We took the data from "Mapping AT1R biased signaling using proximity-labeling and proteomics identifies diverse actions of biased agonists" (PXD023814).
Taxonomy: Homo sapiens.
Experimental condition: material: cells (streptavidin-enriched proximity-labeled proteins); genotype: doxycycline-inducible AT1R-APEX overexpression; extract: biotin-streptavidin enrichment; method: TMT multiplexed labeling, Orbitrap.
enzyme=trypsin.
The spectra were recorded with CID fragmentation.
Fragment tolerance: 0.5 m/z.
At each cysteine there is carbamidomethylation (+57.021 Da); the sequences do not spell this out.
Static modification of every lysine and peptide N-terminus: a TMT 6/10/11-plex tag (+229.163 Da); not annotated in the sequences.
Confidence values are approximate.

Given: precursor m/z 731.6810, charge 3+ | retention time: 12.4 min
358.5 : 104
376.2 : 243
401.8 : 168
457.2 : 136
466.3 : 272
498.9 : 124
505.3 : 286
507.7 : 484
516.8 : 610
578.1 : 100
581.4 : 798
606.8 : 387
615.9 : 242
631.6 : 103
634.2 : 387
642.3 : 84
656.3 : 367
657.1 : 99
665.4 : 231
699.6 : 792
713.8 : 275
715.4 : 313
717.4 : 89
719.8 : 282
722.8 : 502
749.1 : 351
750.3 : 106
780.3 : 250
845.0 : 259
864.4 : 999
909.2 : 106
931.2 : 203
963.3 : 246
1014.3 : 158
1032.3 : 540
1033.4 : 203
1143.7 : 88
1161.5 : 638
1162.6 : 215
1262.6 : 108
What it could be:
- CTSHSETPTVDDEEK [firm, 99%]
Formula: C84[13C]8H147N21[15N]2O36S; Calculated mass: 2192.0309 Da; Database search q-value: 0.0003; From protein: Supervillin (SVIL, O95425); Taxon: Homo sapiens; Order taken from the database: C1-S3, P8-T9
Assignments: 376.2: y1, 401.8: b5^2, 466.3: b6^2, 505.3: y2, 507.7: b7-H2O^2, 516.8: b7^2, 578.1: b3, 581.4: y8^2, 606.8: b9-H2O^2, 615.9: b9^2, 631.6: y9^2, 634.2: y3, 656.3: b10-H2O^2, 665.4: b10^2, 713.8: b11-H2O^2, 715.4: b4, 722.8: b11^2, 749.1: y4, 750.3: y4+i, 780.3: b12^2, 845.0: b13^2, 864.4: y5, 909.2: b14^2, 931.2: b6, 963.3: y6, 1032.3: b7, 1033.4: b7+i, 1161.5: y8, 1162.6: y8+i, 1262.6: y9